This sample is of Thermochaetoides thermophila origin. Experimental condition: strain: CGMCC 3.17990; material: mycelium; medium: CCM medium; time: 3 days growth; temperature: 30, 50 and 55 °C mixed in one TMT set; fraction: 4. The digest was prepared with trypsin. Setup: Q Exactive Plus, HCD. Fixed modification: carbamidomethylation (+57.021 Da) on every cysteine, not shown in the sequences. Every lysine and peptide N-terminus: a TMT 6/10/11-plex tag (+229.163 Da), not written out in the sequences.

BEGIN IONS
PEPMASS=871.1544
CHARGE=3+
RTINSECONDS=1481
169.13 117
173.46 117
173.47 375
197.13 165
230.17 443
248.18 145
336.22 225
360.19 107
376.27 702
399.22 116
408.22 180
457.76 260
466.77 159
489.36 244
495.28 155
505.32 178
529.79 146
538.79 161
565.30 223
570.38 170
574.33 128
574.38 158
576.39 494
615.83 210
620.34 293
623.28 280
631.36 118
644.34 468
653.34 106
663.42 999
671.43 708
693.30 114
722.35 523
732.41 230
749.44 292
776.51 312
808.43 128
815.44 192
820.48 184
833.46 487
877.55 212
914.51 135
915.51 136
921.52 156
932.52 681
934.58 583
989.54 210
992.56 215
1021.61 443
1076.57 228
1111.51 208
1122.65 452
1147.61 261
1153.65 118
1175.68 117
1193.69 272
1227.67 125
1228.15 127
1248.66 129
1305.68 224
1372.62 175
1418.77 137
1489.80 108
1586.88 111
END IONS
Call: TSGVGTTVGSATGLATSGTISSLK, probability 99%
Modifications: only the fixed ones
Chemical formula: C105[13C]8H197N27[15N]2O40
Error: -2.6 ppm
Intensity explained: 52%
Cleavages seen: 19 of 23
Measured neutral mass: 2610.441 Da
Residues the ladder does not order: T1-G5
Identified fragments:
- cleaved tag, 230.17
- y1+, 376.27
- y2+, 489.36
- y3+, 576.39
- b5+, 631.36
- y4+, 663.42
- b6+, 732.41
- y5+, 776.51
- b7-H2O+, 815.44
- b7+, 833.46
- y6+, 877.55
- b8-H2O+, 914.51
- b8-H2O+ iso1, 915.51
- b8+, 932.52
- y7+, 934.58
- b9+, 989.54
- y8+, 1021.61
- b10+, 1076.57
- y9+, 1122.65
- b11+, 1147.61
- y10-H2O+, 1175.68
- y10+, 1193.69
- b12+, 1248.66
- b13+, 1305.68
- b14+, 1418.77
- b15+, 1489.80